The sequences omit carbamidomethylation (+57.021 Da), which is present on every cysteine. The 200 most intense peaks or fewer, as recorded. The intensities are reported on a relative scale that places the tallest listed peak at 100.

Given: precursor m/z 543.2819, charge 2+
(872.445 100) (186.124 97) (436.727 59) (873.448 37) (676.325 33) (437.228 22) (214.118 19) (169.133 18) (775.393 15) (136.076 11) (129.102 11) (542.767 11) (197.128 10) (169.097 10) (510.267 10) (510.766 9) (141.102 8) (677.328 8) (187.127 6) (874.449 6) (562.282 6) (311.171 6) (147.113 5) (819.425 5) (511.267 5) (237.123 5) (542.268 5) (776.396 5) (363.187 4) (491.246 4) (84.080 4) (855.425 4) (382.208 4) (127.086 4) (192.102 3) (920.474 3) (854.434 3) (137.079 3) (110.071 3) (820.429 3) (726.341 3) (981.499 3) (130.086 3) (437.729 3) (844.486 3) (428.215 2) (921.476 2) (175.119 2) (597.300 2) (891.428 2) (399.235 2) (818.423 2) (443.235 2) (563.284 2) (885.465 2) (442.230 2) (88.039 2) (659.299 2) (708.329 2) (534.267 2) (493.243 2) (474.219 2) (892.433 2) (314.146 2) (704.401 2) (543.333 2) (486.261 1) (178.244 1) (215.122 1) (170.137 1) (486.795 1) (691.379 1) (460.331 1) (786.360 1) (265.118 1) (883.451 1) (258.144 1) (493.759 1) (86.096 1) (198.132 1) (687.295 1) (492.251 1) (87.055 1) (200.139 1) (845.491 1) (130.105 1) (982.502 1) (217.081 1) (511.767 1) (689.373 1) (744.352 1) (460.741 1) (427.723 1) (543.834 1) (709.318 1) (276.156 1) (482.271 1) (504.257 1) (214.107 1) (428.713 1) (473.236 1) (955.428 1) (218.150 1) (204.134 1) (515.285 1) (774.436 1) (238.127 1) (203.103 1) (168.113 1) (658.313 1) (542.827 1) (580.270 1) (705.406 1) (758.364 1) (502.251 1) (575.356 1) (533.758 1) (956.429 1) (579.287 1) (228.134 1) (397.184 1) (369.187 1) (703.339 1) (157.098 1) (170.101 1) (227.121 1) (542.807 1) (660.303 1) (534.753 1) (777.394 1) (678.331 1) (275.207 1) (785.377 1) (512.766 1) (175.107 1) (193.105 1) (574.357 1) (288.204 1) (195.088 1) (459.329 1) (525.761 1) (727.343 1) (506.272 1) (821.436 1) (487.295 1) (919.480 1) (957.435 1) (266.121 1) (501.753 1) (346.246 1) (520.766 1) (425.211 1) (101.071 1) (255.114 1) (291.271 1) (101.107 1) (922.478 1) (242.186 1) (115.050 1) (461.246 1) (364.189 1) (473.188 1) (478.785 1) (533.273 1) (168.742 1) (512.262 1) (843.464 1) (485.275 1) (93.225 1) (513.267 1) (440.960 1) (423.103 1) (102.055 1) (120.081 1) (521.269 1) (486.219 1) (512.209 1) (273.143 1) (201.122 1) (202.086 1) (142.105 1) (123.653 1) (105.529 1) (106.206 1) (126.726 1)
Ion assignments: {"147.11": "y(1) +K", "276.16": "y(2) +E", "363.19": "y(3) +S", "491.25": "y(4) +Q", "562.28": "y(5) +A", "676.33": "y(6) +N", "775.39": "y(7) +V", "872.45": "y(8) +P", "436.73": "y(8)²⁺", "486.26": "y(9)²⁺ +V", "214.12": "b(2) +NV", "311.17": "b(3) +P", "129.10": "y(1)-H2O", "130.09": "y(1)-NH3", "258.14": "y(2)-H2O", "473.24": "y(4)-H2O", "474.22": "y(4)-NH3", "658.31": "y(6)-H2O", "659.30": "y(6)-NH3", "758.36": "y(7)-NH3", "854.43": "y(8)-H2O", "855.43": "y(8)-NH3", "427.72": "y(8)-H2O²⁺", "428.22": "y(8)-NH3²⁺", "506.27": "b(5)-H2O", "87.06": "a(1)", "186.12": "a(2)", "169.13": "int VP-CO", "197.13": "int VP", "217.08": "int SE", "314.15": "int NAQ", "382.21": "int PVNA", "510.27": "int PVNAQ", "597.30": "int PVNAQS", "84.08": "imm. K-NH3", "101.07": "imm. Q", "101.11": "imm. K", "102.06": "imm. E", "130.11": "y(1)-H2O M+1", "170.14": "int VP-CO M+1", "187.13": "a(2) M+1", "198.13": "int VP M+1", "215.12": "b(2) M+1", "364.19": "y(3) M+1", "428.71": "y(8)-NH3²⁺ M+1", "437.23": "y(8)²⁺ M+1", "437.73": "y(8)²⁺ M+2", "492.25": "y(4) M+1", "511.27": "int PVNAQ M+1", "563.28": "y(5) M+1", "660.30": "y(6)-NH3 M+1", "677.33": "y(6) M+1", "678.33": "y(6) M+2", "776.40": "y(7) M+1", "777.39": "y(7) M+2", "873.45": "y(8) M+1", "874.45": "y(8) M+2"}
Top candidate: NVPVNAQSEK [secure]
Elemental formula: C45H76N14O17 | Precursor neutral mass: 1084.549 Da | Specificity: one end was not made by the enzyme | Order taken from the database: none

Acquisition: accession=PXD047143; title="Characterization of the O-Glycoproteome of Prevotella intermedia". Sample species: Prevotella intermedia ATCC 25611 = DSM 20706. Conditions of this sample: strain: ATCC 25611. The digest was prepared with trypsin. The mass spectrometer used for acquisition was Orbitrap Fusion Lumos.